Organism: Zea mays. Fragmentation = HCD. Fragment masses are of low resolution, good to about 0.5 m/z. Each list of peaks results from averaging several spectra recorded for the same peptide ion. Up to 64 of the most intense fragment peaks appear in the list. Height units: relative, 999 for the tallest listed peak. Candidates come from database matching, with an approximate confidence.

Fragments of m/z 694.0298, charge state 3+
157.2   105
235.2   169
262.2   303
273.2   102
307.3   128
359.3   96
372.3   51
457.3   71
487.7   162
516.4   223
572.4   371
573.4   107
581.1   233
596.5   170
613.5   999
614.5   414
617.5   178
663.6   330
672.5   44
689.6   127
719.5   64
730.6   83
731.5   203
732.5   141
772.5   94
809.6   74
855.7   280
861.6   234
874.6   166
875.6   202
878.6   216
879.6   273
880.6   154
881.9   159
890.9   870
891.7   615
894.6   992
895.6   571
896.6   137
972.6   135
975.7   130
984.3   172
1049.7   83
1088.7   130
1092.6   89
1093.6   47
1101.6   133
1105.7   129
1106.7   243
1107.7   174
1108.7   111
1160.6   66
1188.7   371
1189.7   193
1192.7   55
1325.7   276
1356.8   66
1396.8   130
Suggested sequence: LWALSLAHSELSTVFYDK (confident, 99%)
Mods: none
Formula: C98H146N22O28
Share of listed intensity explained: 31%
Order not fixed by the main ion series: L4-L6, L11-S12, T13-V14, F15-Y16, D17-K18
Fragment matches: 262.2 y(2) | 572.4 y(4) | 573.4 y(4) M+1 | 663.6 y(11)^2 | 772.5 y(6) | 855.7 y(15)^2 | 874.6 b(8)-18 | 890.9 y(16)^2 | 972.6 y(8) | 984.3 y(17)^2 | 1101.6 y(9) | 1188.7 y(10) | 1189.7 y(10) M+1 | 1325.7 y(11) | 1396.8 y(12)